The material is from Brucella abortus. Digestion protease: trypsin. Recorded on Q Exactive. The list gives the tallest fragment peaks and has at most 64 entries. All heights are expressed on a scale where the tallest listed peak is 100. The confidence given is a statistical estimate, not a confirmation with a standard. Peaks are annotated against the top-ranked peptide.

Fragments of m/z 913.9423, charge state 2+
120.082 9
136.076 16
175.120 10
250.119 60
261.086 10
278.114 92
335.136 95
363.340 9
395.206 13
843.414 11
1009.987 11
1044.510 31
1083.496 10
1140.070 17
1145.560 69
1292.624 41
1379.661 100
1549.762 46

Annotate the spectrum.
{"y(1)": 175.120, "y(3)": 395.206, "y(8)": 1044.510, "y(9)": 1145.560, "y(10)": 1292.624, "y(11)": 1379.661, "y(13)": 1549.762, "b(2)": 278.114, "b(3)": 335.136, "b(2)-NH3": 261.086, "a(2)": 250.119, "imm(F)": 120.082, "imm(Y)": 136.076}

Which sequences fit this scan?
NYGLSFTEPYFLGYR, probability 99%

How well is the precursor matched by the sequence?
Calculated m/z 913.9410 implies an error of +1.4 ppm.

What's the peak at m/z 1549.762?
m/z 1549.762 is y(13): the last 13 residues (GLSFTEPYFLGYR), charge 1+.